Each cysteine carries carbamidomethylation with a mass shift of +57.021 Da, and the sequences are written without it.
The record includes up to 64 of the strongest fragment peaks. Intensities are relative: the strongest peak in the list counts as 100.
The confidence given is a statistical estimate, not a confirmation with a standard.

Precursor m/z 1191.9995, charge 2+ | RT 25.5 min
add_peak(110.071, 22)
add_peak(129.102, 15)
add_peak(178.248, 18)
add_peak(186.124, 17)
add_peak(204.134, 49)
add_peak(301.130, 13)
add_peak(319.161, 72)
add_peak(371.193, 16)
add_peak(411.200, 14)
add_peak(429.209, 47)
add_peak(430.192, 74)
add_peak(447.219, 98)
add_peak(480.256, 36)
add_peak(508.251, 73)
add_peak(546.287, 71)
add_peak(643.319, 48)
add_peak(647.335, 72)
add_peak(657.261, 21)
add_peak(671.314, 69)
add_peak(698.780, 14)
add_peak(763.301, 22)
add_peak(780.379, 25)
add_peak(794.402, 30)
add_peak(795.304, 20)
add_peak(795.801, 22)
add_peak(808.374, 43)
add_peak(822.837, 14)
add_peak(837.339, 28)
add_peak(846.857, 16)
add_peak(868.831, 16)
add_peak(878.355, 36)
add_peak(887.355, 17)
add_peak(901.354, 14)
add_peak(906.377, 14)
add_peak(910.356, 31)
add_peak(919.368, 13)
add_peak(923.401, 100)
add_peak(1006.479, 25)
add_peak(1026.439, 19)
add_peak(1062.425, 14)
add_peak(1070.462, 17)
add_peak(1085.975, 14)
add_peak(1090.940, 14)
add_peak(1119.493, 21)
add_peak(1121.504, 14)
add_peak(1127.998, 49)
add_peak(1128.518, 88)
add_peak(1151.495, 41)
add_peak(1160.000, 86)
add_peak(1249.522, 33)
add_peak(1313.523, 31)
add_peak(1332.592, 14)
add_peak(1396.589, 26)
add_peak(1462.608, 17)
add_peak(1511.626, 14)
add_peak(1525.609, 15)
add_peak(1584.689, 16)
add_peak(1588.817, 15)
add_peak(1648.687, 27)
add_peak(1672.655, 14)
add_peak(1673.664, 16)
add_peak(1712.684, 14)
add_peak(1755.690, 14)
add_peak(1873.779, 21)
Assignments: {"y2": 204.13, "y3": 319.16, "y4": 447.22, "y5": 546.29, "y6": 647.34, "y7": 794.40, "y14": 1712.68, "b3": 371.19, "b4": 508.25, "b5": 671.31, "b6": 808.37, "b7": 923.40, "b10": 1313.52, "b10²⁺": 657.26, "b12²⁺": 795.30, "b13²⁺": 868.83, "b14²⁺": 919.37, "y1-H2O": 129.10, "y2-H2O": 186.12, "y4-H2O": 429.21, "y4-NH3": 430.19, "y9-CH4SO": 1006.48, "y10-CH4SO": 1121.50, "y13-CH4SO": 1511.63, "y14-CH4SO": 1648.69, "y17-NH3²⁺": 1062.43, "b7-NH3": 906.38, "b10-CH4SO": 1249.52, "b12-CH4SO": 1525.61, "b14-H2O²⁺": 910.36, "a4": 480.26, "a5": 643.32, "a6": 780.38, "parent-CH4SO²⁺": 1160.00, "int. HY": 301.13, "imm. H": 110.07, "b12²⁺ iso1": 795.80}
Proposed peptides: {"LEQHYHDM[Oxidation]QDM[Oxidation]EFTVQDGK": "near certain"}
Calculated monoisotopic mass: 2381.9893 Da
Mass error: -2.0 ppm
Residues whose order the peaks leave open: L1-Q3, M8-D10, M11-E12, G18-K19

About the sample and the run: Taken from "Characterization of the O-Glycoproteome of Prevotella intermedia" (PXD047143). Sample organism: Prevotella intermedia ATCC 25611 = DSM 20706. Recorded for this sample: strain: ATCC 25611. The peptides result from digestion with trypsin. The mass spectrometer used for acquisition was Orbitrap Fusion Lumos.